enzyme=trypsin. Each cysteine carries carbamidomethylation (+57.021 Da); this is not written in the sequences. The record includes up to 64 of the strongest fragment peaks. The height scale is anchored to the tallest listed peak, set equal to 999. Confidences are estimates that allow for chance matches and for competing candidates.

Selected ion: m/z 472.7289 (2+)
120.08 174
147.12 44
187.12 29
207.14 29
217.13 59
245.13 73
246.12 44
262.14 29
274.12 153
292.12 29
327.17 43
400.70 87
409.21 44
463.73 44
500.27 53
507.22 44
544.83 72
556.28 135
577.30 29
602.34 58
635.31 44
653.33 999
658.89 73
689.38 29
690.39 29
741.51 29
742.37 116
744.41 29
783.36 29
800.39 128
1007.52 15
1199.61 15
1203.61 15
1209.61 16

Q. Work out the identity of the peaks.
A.
y2	262.14
y3	409.21
y4	556.28
y5	653.33
y5^2+	327.17
y6	800.39
y6^2+	400.70
y5-H2O	635.31
y6-NH3	783.36
precursor-H2O^2+	463.73
int. FP-CO	217.13
int. FP	245.13
int. PFFD	507.22
Imm-F	120.08

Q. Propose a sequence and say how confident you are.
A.
  GSFPFFDK | 99%

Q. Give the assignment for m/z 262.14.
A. The ion observed at m/z 262.14 is y2. It represents the last 2 residues (DK), charge 1+.

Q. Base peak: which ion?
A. The peak at m/z 653.33 is y5: the last 5 residues (PFFDK), charge 1+.